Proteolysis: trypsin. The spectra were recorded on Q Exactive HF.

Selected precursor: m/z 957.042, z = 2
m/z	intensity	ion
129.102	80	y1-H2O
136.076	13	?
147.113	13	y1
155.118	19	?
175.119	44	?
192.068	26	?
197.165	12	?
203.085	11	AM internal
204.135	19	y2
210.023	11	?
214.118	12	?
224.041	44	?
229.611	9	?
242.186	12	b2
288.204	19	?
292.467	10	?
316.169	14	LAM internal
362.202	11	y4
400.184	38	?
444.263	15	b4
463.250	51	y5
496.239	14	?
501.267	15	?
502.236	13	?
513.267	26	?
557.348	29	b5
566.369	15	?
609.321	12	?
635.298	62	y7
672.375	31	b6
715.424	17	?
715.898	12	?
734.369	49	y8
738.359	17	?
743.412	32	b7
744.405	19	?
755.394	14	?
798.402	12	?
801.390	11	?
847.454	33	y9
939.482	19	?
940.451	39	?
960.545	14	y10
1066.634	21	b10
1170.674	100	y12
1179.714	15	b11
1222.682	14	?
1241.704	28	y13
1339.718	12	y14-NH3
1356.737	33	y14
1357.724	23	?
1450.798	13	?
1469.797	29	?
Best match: KLAMLDAPLLIVGDTGTGK
Assignment confidence: 50%
Other candidates: KLAMLDAPLLLVGDTGTGK 50%
These differ only by I and L, which have the same mass.